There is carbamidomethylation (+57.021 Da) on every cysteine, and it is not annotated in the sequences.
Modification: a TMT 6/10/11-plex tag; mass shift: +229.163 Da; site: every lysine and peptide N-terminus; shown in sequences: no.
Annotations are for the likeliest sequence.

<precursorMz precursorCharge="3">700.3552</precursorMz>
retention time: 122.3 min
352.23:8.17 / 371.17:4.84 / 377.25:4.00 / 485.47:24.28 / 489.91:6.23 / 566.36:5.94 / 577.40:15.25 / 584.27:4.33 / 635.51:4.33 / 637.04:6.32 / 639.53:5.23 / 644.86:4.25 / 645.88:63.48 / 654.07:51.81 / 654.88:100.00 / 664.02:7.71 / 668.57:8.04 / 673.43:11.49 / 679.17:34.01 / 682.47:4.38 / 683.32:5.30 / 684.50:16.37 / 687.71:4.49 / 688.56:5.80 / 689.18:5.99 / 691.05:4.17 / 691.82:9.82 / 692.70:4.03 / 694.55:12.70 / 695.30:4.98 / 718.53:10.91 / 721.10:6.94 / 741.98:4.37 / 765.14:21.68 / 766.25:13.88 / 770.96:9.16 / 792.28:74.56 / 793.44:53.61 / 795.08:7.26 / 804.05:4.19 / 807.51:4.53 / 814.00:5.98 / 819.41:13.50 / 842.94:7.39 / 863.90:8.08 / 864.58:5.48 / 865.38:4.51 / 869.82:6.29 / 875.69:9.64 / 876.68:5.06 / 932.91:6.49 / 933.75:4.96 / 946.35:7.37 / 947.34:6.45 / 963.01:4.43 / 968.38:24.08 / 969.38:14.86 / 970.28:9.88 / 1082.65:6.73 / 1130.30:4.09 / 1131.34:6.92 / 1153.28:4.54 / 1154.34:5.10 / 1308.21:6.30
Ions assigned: y3 at 371.17 | y9 2+ at 485.47 | y11 2+ at 577.40 | y13 2+ at 654.07 | b5 at 792.28 | b7 at 946.35 | b14 2+ at 807.51 | b17 2+ at 963.01 | b12-H2O 2+ at 684.50 | parent-H2O 3+ at 694.55
Proposed sequence: MCISAPGPSPSADLDPVR
Match probability: 90%
Modified residues: only the fixed ones | Monoisotopic mass: 2098.0390 Da | Precursor mass error: +2.3 ppm | Bonds covered: 6 of 17 | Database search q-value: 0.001 | From protein: SNF-related serine/threonine-protein kinase (Snrk, Q8VDU5) | Protein's organism: Mus musculus | Neutral mass: 2098.044 Da | Order taken from the database: M1-A5, P6-G7, P8-S9, P10-L14, P16-V17

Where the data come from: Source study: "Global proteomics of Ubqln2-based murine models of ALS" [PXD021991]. Species in the dataset: Homo sapiens and Mus musculus. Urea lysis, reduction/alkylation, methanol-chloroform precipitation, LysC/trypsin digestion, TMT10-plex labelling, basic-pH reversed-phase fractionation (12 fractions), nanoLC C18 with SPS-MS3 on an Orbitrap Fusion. Conditions of this sample: material: hippocampus; tmt channels: Ubqln2 knockout and wild type littermates mixed; method: TMT10-plex SPS-MS3, Orbitrap Fusion; fraction: 5. The proteins had been digested by trypsin. The method of fragmentation was CID. Fragment tolerance: 0.5 m/z.